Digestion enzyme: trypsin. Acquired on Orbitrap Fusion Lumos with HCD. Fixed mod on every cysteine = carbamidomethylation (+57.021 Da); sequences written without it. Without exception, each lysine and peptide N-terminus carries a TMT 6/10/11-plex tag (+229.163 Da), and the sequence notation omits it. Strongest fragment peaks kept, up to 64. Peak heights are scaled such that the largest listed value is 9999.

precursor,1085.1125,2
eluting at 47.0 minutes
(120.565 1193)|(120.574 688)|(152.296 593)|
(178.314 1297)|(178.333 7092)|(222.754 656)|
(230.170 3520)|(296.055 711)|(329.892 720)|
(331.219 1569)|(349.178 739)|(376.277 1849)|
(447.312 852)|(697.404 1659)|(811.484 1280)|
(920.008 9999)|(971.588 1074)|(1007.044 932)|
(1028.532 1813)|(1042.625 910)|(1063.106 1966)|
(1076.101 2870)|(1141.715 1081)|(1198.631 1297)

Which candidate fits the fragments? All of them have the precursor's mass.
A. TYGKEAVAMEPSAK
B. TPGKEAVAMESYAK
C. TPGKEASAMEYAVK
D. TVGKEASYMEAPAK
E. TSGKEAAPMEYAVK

Candidate B, TPGKEAVAMESYAK. b and y ions matched to peaks: 4 for A, 10 for B, 6 for C, 4 for D and 3 for E.

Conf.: 0.99
What each peak is: y1 at 376.28; y2 at 447.31; y4 at 697.40; y7 at 1028.53; y9 at 1198.63; y13^2 at 920.01; b1 at 331.22; b5 at 971.59; b6 at 1042.63; b7 at 1141.72; p-H2O^2 at 1076.10; int. PGKEAV at 811.48; whole tag at 230.17